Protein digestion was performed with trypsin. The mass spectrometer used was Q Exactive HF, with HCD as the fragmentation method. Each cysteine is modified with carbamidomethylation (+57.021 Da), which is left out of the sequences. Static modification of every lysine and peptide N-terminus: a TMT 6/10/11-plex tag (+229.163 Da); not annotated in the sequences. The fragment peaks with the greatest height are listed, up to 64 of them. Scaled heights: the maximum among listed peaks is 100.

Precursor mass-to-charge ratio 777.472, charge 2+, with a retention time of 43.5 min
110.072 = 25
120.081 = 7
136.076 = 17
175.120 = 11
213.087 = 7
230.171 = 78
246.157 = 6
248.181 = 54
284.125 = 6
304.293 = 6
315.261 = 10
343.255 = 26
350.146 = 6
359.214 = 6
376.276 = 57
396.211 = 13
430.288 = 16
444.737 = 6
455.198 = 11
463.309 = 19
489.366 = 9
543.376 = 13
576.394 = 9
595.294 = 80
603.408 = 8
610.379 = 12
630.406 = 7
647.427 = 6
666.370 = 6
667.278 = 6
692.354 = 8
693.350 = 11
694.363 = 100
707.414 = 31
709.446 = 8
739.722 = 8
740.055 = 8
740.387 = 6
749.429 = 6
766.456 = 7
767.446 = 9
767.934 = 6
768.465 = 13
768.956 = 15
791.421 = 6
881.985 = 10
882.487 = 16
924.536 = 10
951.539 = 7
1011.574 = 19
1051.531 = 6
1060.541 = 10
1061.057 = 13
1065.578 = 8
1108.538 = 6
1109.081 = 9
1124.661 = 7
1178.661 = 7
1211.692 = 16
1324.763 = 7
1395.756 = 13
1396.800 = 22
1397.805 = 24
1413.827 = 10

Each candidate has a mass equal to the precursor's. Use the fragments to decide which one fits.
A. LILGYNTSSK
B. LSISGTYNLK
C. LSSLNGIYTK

B fits best. Looking at matched b and y ions, we get 5 for A, 15 for B and 8 for C.

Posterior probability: 99%
Interpreted peaks:
m/z 136.08: imm Y
m/z 230.17: tag ion
m/z 315.26: a1
m/z 343.26: b1
m/z 376.28: y1
m/z 430.29: b2
m/z 489.37: y2
m/z 543.38: b3
m/z 603.41: y3
m/z 630.41: b4
m/z 749.43: y4-NH3
m/z 766.46: y4
m/z 768.47: prec-H2O++
m/z 768.96: prec-NH3++
m/z 924.54: y6
m/z 951.54: b7
m/z 1011.57: y7
m/z 1065.58: b8
m/z 1124.66: y8
m/z 1178.66: b9
m/z 1211.69: y9